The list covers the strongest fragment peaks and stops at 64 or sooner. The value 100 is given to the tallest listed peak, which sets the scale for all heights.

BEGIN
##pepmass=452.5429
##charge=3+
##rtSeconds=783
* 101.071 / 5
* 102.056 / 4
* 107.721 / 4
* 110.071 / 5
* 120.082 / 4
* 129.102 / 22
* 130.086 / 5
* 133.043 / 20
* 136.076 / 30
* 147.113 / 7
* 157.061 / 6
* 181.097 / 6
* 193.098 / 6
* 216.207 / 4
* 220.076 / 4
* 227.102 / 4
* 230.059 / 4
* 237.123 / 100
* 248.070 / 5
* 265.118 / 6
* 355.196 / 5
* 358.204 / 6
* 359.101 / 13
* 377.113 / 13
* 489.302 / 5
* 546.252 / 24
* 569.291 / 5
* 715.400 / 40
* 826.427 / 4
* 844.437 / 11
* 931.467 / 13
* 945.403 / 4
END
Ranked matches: {"TYC(cam)SEPEKVDK": "99%"}
Elemental formula: C57H90N14O22S
Error: -0.5 ppm
Share of listed intensity explained: 89%
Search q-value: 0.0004
Protein's organism: Homo sapiens
Order taken from the database: T1-Y2, P6-E7, K8-D10
Assignments: {"y1": 147.113, "y4": 489.302, "y6": 715.400, "y6++": 358.204, "y7": 844.437, "y8": 931.467, "y9++": 546.252, "b2": 265.118, "y1-H2O": 129.102, "y1-NH3": 130.086, "y7-H2O": 826.427, "a2": 237.123, "int(C(cam)S-CO)": 220.076, "int(EP)": 227.102, "int(C(cam)S-H2O)": 230.059, "int(C(cam)S)": 248.070, "int(PEK)": 355.196, "int(C(cam)SE-H2O)": 359.101, "int(C(cam)SE)": 377.113, "int(PEKVD)": 569.291, "E immonium": 102.056, "C(cam) immonium": 133.043, "Y immonium": 136.076}

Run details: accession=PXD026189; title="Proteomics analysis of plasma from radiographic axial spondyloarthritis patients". The material is from Homo sapiens. Plasma depleted of six abundant proteins (Hu6 affinity cartridge), short SDS-PAGE migration, single band excised, trypsin digestion, label-free LC-MS/MS on Q Exactive HF. Sample conditions: material: depleted plasma; time: baseline; treatment: none (pre-treatment); clinical group: axial spondyloarthritis, non-responder. Cleavage enzyme: trypsin. Instrument = Q Exactive HF.